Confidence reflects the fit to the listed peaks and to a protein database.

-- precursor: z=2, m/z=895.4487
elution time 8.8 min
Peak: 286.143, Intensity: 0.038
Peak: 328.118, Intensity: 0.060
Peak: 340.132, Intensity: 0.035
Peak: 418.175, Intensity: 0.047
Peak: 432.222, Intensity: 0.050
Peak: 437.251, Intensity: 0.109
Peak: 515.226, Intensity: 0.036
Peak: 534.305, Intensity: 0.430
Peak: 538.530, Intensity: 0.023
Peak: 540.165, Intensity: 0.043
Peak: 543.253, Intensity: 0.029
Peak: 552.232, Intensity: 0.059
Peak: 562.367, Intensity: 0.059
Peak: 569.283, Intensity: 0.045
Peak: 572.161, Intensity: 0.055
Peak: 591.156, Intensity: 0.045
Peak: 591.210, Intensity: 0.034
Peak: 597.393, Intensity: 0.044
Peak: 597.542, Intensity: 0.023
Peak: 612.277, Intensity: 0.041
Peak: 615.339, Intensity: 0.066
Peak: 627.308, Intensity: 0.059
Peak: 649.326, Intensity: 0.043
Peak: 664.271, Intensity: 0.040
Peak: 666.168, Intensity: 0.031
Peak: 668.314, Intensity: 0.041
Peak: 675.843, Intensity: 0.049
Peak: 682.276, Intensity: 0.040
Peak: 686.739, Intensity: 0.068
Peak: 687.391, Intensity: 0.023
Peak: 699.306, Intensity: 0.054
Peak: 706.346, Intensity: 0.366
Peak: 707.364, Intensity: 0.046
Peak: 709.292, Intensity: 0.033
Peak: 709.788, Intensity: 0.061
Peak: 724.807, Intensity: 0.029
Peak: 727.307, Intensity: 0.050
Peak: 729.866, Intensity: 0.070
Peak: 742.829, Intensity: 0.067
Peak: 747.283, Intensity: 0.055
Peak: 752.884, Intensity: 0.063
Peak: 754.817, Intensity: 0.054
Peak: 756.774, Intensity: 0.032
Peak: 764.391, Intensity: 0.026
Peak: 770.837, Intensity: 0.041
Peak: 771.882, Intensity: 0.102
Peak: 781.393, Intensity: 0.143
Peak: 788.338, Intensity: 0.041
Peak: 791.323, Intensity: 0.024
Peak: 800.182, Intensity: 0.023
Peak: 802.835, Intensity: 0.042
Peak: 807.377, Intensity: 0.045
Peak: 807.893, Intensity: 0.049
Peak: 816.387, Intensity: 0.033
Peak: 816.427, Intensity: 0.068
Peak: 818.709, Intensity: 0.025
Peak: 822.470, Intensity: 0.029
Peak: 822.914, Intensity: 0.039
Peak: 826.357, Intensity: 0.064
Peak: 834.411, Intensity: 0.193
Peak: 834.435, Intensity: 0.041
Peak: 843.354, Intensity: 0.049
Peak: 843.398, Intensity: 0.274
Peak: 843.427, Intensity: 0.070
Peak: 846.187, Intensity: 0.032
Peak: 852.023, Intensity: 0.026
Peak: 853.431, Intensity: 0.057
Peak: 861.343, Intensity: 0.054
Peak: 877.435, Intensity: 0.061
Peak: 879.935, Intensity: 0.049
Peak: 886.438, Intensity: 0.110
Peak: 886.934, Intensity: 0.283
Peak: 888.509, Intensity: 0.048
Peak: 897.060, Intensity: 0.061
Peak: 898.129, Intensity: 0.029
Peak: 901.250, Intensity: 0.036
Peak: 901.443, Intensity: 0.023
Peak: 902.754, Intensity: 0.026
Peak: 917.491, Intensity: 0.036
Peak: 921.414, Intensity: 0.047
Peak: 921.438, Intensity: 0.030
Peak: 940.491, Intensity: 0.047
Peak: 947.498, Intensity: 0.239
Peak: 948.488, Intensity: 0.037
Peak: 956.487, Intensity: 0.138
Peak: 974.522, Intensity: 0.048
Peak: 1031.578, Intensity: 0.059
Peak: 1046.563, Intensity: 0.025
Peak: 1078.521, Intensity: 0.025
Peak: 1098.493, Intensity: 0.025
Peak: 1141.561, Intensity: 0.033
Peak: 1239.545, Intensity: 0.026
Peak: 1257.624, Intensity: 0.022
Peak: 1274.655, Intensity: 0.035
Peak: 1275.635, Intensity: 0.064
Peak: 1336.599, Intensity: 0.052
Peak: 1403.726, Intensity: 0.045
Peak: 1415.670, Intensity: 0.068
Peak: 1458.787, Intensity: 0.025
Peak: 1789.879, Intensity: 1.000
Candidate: SAAGTQNNVLQGDPYVR
ID confidence: secure, 99%
Other candidates: n/a
Theoretical neutral mass: 1788.8755 Da; Error: +4.1 ppm; Explained intensity: 49%; Bonds covered: 8 of 16; Observed mass: 1788.883 Da; Order taken from the database: S1-Q6, Y15-R17
Peaks accounted for: {"precursor": 1789.879, "y4": 534.305, "y6": 706.346, "precursor-NH3²⁺": 886.934, "b9": 843.398, "y8": 947.498, "y7": 834.411, "b10": 956.487, "precursor-H2O²⁺": 886.438, "y3": 437.251, "y14-H2O²⁺": 771.882, "b8-NH3": 727.307, "y15-NH3²⁺": 807.893, "y5": 649.326, "b7-H2O": 612.277, "y11": 1274.655, "b12": 1141.561, "y9": 1046.563, "y11-NH3": 1257.624}

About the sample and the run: Protein cleavage by trypsin.